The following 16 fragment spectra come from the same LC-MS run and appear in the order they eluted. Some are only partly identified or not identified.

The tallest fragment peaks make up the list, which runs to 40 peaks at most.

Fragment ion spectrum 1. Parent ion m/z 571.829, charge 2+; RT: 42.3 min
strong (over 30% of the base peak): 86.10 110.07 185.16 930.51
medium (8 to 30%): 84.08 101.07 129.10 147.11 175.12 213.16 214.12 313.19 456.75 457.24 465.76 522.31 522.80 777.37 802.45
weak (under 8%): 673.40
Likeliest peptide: VIQEQKLER (prob. 85%)
Mods: none
Chemical formula: C49H87N15O16
Theoretical neutral mass: 1141.6455 Da
Matched intensity: 74%
Bond coverage: 5 of 8
What each peak is:
- a2, 185.16
- imm L/I, 86.10
- y7, 930.51
- y7-17^2, 457.24
- y8^2, 522.31
- y1, 175.12
- y6, 802.45
- imm Q, 101.07
- y7^2, 465.76
- b2, 213.16
- y7-18^2, 456.75
- imm K-17, 84.08
- y5, 673.40

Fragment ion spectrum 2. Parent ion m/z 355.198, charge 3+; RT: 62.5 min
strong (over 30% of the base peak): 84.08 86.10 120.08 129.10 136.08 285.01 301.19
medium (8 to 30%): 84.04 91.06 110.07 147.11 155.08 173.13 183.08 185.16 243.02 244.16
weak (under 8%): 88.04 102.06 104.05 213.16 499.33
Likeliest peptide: unknown

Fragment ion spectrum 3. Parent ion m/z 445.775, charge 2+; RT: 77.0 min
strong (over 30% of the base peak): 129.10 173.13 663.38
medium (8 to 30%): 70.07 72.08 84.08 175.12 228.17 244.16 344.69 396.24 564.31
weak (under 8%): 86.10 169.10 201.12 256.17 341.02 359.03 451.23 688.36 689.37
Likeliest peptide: VKVIFER (prob. 90%)
Mods: none
Chemical formula: C42H71N11O10
Theoretical neutral mass: 889.5385 Da
Matched intensity: 40%
Bond coverage: 5 of 6
What each peak is:
- y5, 663.38
- y4, 564.31
- imm V, 72.08
- y6^2, 396.24
- imm K-17, 84.08
- b2, 228.17
- y1, 175.12
- y3, 451.23
- imm L/I, 86.10

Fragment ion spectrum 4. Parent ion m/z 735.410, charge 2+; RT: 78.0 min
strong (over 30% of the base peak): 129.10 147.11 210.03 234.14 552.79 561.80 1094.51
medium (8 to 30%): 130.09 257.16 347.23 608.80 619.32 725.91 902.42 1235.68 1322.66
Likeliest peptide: unknown

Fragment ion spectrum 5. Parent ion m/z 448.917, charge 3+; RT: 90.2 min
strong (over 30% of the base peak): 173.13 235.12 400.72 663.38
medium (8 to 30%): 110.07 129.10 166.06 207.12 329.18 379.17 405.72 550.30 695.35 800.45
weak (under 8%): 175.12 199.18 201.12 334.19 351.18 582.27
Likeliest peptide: none found

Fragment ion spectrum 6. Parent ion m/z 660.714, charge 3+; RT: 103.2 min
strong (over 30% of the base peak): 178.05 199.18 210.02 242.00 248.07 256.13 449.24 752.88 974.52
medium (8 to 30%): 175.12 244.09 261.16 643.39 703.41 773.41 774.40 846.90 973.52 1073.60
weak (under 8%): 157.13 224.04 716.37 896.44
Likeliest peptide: no confident match

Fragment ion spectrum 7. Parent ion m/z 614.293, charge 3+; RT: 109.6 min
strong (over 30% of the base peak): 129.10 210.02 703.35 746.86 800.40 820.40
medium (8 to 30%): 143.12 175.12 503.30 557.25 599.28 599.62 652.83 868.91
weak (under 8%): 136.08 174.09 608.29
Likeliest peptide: no reliable match

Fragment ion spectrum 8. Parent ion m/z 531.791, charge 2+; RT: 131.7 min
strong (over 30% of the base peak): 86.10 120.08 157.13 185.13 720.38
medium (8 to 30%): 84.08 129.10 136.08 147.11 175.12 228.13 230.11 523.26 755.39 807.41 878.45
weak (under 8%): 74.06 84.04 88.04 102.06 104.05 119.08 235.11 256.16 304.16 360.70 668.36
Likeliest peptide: ALASPVFMAR (prob. 60%)
What each peak is:
- imm F, 120.08
- imm L/I, 86.10
- a2, 157.13
- b2, 185.13
- y6, 720.38
- y8, 878.45
- y7, 807.41
- y1, 175.12
- y6^2, 360.70
- b3, 256.16
- imm M, 104.05

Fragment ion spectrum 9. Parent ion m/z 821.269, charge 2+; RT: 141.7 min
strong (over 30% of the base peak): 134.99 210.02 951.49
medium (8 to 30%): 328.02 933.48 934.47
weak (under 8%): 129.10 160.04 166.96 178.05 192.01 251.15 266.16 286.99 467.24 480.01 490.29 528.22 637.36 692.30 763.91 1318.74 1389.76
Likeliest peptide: no confident match

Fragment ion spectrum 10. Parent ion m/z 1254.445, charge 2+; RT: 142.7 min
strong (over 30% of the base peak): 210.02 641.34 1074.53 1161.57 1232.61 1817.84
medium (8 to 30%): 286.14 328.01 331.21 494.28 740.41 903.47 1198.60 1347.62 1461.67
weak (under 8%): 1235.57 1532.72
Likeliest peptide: no confident match

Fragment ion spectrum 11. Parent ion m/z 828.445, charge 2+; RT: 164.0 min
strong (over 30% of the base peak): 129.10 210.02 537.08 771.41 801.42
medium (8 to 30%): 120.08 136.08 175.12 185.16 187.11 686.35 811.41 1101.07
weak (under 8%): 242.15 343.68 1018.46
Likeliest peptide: unknown

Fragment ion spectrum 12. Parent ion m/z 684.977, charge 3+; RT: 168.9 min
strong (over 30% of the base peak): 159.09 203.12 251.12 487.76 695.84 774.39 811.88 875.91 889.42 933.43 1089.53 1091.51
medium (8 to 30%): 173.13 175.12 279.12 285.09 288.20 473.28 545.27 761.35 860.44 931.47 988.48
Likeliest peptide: unknown

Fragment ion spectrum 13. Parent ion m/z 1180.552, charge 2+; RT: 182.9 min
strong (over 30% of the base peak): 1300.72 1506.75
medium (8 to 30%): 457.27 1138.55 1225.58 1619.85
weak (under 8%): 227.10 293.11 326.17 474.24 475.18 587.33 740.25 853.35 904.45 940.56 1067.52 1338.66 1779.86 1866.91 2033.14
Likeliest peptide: unidentified

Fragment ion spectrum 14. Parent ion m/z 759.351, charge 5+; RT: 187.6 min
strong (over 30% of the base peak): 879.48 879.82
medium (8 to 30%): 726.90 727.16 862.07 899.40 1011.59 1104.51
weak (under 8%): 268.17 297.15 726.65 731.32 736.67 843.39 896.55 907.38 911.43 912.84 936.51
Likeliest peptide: VTVNSDDPAYFGGYVTENFHALHTHLGMTEDQAR (prob. 60%)
What each peak is:
- y23^3, 862.07
- b9, 899.40
- y19^2, 1104.51
- b7, 731.32
- y8, 907.38
- y19^3, 736.67

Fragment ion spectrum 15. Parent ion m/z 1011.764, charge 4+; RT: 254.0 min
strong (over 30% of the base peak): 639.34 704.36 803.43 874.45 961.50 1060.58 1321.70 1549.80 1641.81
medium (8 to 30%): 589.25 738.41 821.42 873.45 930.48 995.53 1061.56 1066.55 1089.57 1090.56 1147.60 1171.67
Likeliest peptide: no confident match

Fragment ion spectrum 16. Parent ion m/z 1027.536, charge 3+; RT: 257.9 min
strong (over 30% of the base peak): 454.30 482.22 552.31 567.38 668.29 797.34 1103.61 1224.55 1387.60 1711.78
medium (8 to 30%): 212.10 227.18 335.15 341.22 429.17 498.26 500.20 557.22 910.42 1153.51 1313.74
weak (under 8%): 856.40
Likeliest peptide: not identified

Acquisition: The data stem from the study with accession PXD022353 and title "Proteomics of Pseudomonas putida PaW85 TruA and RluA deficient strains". The sample under study is from Pseudomonas putida KT2440. Recorded for this sample: strain: PaW85 (KT2440 isogenic); material: whole cells; genotype: rluA deletion; medium: M9 glucose + casamino acids; time: mid-log phase. The sample was digested using trypsin. Recorded on LTQ Orbitrap XL.